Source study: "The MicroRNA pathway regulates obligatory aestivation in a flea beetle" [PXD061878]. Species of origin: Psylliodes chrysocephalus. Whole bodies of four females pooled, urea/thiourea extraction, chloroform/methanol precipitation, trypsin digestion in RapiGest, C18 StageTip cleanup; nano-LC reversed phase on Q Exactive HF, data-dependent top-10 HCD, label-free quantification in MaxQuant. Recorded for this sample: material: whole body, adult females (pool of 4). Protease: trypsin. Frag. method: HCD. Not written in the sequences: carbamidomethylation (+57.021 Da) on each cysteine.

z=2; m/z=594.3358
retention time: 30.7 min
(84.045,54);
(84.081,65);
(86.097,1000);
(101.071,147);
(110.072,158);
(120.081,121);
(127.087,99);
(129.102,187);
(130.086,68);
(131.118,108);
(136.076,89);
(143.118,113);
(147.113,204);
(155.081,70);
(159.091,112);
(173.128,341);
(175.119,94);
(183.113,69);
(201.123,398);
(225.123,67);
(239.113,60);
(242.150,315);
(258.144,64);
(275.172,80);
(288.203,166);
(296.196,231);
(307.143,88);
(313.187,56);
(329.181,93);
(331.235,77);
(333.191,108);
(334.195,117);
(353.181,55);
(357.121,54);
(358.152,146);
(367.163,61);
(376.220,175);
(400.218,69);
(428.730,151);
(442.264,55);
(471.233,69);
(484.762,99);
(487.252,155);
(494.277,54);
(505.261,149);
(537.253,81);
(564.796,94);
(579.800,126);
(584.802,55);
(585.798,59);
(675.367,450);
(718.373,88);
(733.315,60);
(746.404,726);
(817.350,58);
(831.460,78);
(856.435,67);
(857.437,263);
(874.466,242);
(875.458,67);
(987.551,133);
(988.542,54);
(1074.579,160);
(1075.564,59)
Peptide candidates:
- LSLQAGLETQK: 99%
Formula: C51H90N14O18
Calculated monoisotopic mass: 1186.6558 Da
Mass error: +1.1 ppm
Residues the ladder does not order: G6-L7
Assigned peaks: 84.045 (immonium E-H2O); 84.081 (immonium K-NH3); 86.097 (immonium L/I); 101.071 (immonium Q); 129.102 (y1-H2O); 130.086 (y1-NH3); 147.113 (y1); 173.128 (a2); 183.113 (b2-H2O); 201.123 (b2); 242.150 (internal-LQ); 258.144 (y2-NH3); 275.172 (y2); 296.196 (b3-H2O); 313.187 (internal-LQA); 329.181 (y6-H2O(2+)); 376.220 (y3); 400.218 (internal-SLQA); 428.730 (y8-H2O(2+)); 442.264 (b4); 487.252 (y4-H2O); 494.277 (y9(2+)); 505.261 (y4); 675.367 (y6); 746.404 (y7); 857.437 (y8-NH3); 874.466 (y8); 987.551 (y9); 1074.579 (y10)